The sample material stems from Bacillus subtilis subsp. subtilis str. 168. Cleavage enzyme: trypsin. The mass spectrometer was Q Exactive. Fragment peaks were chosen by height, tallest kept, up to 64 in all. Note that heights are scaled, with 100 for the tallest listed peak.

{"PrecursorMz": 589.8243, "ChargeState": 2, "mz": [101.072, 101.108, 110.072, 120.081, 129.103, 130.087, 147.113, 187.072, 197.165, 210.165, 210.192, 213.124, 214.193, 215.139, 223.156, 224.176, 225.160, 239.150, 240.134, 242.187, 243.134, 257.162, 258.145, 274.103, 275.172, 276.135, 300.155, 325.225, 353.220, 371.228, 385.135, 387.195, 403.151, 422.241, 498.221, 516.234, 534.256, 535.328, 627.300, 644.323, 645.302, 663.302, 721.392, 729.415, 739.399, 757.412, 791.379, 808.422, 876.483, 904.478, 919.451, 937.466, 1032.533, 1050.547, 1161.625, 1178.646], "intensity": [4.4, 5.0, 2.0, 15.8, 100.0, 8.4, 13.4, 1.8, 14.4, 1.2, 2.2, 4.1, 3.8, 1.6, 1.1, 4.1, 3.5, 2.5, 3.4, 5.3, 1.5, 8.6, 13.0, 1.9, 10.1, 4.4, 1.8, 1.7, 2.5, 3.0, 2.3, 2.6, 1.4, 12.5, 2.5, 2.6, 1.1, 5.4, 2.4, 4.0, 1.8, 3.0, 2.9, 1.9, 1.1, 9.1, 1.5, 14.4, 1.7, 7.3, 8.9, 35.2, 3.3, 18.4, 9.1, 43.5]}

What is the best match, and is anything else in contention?
KIESGELFQK (confidence 99%)

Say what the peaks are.
101.072 is imm. Q; 101.108 is a1; 120.081 is imm. F; 129.103 is y1-H2O; 130.087 is y1-NH3; 147.113 is y1; 187.072 is internal GE; 214.193 is a2; 215.139 is internal IE-CO; 224.176 is b2-H2O; 225.160 is b2-NH3; 242.187 is b2; 243.134 is internal IE; 257.162 is y2-H2O; 258.145 is b5 2+; 274.103 is internal ESG; 275.172 is y2; 276.135 is internal FQ; 300.155 is internal GEL; 353.220 is b3-H2O; 371.228 is b3; 422.241 is y3; 535.328 is y4; 627.300 is b6-NH3; 644.323 is b6; 721.392 is y6; 729.415 is a7; 739.399 is b7-H2O; 757.412 is b7; 808.422 is y7; 876.483 is a8; 904.478 is b8; 919.451 is y8-H2O; 937.466 is y8; 1032.533 is b9; 1050.547 is y9; 1178.646 is parent

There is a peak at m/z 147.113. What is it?
The m/z 147.113 peak is y1, meaning the last residue (K), charge 1+.

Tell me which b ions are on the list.
b2, b3, b5, b6, b7, b8 and b9.

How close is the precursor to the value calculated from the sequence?
The calculated m/z is 589.8244, so the error is -0.2 ppm.